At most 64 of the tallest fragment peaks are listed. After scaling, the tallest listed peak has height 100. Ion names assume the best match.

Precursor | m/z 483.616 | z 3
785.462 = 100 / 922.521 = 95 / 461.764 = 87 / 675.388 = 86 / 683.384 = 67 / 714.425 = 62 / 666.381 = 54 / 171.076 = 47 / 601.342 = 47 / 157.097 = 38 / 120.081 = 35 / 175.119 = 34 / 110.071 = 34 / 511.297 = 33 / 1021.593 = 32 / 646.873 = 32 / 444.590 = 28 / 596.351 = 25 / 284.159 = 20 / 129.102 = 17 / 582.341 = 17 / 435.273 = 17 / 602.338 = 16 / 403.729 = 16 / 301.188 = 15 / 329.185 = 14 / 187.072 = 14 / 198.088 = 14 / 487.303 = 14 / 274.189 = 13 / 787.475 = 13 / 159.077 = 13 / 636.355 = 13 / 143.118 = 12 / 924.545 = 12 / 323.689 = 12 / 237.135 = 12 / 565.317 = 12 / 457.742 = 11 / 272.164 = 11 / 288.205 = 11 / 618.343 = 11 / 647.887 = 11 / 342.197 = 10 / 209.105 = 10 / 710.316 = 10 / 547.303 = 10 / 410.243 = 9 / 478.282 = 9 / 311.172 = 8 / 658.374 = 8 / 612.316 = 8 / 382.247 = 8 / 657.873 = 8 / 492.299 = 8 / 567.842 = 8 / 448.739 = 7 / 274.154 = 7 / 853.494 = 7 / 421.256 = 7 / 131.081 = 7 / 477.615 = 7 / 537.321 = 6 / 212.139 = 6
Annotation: 175.119 is y1 +R | 274.189 is y2 +V | 487.303 is y4 +NV | 601.342 is y5 +N | 714.425 is y6 +I | 785.462 is y7 +A | 922.521 is y8 +H | 461.764 is y8(2+) | 1021.593 is y9 +V | 511.297 is y9(2+) | 567.842 is y10(2+) +I | 596.351 is y11(2+) +G | 646.873 is y12(2+) +T | 675.388 is y13(2+) +G | 157.097 is b2 +VG | 666.381 is y13-18(2+) | 410.243 is b5-18 | 323.689 is b7-18(2+) | 129.102 is a2 | 477.615 is parent-18(3+) | 131.081 is internal GT-28 | 159.077 is internal GT | 209.105 is internal HA | 237.135 is internal VH | 421.256 is internal IVHA | 110.071 is imm. H
Proposed peptide: VGTGIVHAINNVVR
ID confidence: secure, 99%
PTMs: none; Calculated mass: 1447.8259 Da; Intensity explained: 61%; Backbone bonds with an ion: 12 of 13; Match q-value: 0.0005; Measured neutral mass: 1447.826 Da; Termini: one end was not made by the enzyme; Stretches of unproven order: N11-V12

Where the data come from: In terms of species, the sample is from Rattus norvegicus. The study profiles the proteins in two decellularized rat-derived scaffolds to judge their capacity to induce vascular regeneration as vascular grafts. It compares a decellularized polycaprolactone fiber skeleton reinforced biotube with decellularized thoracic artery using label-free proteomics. Recorded for this sample: material: decellularized polycaprolactone fiber reinforced biotube. The protease used was trypsin. MS instrument: Orbitrap Fusion | fragmentation: HCD.